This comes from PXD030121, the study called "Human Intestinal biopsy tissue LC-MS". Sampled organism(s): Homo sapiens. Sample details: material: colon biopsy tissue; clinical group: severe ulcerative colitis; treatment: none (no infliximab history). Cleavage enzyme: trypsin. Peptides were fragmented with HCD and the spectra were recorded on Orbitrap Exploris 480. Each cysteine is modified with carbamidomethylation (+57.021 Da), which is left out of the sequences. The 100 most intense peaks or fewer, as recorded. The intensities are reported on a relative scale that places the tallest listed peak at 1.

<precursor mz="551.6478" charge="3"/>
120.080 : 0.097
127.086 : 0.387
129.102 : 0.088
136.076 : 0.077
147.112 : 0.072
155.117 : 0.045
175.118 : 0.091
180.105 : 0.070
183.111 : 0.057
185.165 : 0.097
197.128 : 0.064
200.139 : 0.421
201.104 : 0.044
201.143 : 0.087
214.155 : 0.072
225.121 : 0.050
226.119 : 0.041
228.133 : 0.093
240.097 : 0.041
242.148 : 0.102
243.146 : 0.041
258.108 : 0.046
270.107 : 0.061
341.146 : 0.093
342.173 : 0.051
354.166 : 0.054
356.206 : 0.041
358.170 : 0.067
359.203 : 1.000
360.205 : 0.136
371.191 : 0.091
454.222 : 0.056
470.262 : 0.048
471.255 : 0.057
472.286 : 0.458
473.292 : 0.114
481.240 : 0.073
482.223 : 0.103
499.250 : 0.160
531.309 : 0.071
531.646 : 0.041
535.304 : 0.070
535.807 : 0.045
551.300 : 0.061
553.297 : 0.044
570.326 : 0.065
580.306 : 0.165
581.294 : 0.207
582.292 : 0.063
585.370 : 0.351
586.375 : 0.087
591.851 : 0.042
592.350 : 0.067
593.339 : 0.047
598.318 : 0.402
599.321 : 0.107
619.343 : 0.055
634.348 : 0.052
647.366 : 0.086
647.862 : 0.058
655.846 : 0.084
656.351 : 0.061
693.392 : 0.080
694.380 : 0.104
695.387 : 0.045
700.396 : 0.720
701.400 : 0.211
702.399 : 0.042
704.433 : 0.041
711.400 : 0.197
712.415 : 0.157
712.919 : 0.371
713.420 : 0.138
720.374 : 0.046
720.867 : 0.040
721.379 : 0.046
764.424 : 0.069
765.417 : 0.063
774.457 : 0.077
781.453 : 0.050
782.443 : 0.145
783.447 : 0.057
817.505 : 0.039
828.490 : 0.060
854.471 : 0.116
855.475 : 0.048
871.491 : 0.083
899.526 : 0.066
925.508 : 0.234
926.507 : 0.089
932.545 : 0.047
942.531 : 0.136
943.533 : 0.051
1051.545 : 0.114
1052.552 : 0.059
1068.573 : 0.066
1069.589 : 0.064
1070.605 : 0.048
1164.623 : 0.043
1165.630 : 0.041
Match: QLEQVIAK[Carbamyl]DLLPSR
P(correct): 90%
Runners-up: none found
Calculated monoisotopic mass: 1651.9257 Da | Protein's organism: Homo sapiens | Measured neutral mass: 1651.922 Da | Order not fixed by the main ion series: Q1-L2, P12-S13
What each peak is: 175.12: y1+; 180.11: y3++; 214.16: a2+; 225.12: b2-NH3+; 228.13: y4-NH3++; 240.10: int. EQ-H2O; 242.15: b2+; 243.15: int. AK[Carbamyl]; 258.11: int. EQ; 342.17: y3-NH3+; 354.17: b3-NH3+; 358.17: int. AK[Carbamyl]D; 359.20: y3+; 360.21: y3+ iso1; 371.19: b3+; 470.26: int. LEQV; 471.26: a4+; 472.29: y4+; 473.29: y4+ iso1; 481.24: b4-H2O+; 482.22: b4-NH3+; 499.25: b4+; 570.33: a5+; 580.31: b5-H2O+; 581.29: b5-NH3+; 582.29: b5-NH3+ iso1; 585.37: y5+; 586.38: y5+ iso1; 598.32: b5+; 599.32: b5+ iso1; 693.39: b6-H2O+; 694.38: b6-NH3+; 695.39: b6-NH3+ iso1; 700.40: y6+; 701.40: y6+ iso1; 702.40: y6+ iso2; 711.40: b6+; 764.42: b7-H2O+; 765.42: b7-NH3+; 782.44: b7+; 783.45: b7+ iso1; 854.47: y7-NH3+; 855.48: y7-NH3+ iso1; 871.49: y7+; 925.51: y8-NH3+; 926.51: y8-NH3+ iso1; 942.53: y8+; 943.53: y8+ iso1; 1051.55: b9-NH3+; 1052.55: b9-NH3+ iso1; 1068.57: b9+; 1164.62: b10-NH3+; 1165.63: b10-NH3+ iso1